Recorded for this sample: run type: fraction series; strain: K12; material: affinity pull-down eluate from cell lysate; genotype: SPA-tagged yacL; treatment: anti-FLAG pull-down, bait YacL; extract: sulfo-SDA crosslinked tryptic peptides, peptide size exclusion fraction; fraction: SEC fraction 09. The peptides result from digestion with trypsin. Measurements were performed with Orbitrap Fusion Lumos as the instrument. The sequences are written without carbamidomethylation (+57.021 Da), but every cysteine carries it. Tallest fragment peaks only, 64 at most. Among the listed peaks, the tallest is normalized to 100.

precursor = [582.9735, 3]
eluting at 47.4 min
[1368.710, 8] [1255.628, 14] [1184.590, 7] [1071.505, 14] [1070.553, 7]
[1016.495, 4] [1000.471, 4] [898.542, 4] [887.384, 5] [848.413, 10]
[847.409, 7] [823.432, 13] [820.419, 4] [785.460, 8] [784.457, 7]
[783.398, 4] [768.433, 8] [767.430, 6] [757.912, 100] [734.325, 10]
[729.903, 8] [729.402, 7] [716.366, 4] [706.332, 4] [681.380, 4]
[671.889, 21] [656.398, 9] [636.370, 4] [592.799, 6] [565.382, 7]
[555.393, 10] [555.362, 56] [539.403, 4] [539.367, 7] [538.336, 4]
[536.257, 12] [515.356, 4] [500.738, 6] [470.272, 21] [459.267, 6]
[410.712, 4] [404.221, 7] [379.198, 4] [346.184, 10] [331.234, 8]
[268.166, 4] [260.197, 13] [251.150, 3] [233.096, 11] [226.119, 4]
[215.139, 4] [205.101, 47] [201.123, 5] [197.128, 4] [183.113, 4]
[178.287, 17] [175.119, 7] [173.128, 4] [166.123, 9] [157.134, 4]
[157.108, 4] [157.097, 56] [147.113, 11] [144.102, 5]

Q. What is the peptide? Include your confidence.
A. {"TMGDATRGEEAIALALK": "very high"}

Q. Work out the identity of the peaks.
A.
147.113 → y1
166.123 → y3++
205.101 → a2
233.096 → b2
260.197 → y2
331.234 → y3
515.356 → y5
636.370 → y12++
671.889 → y13++
729.402 → y14++
729.903 → y14++ isotope
757.912 → y15++
823.432 → y16++

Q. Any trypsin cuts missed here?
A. Missed sites: 1, after R7.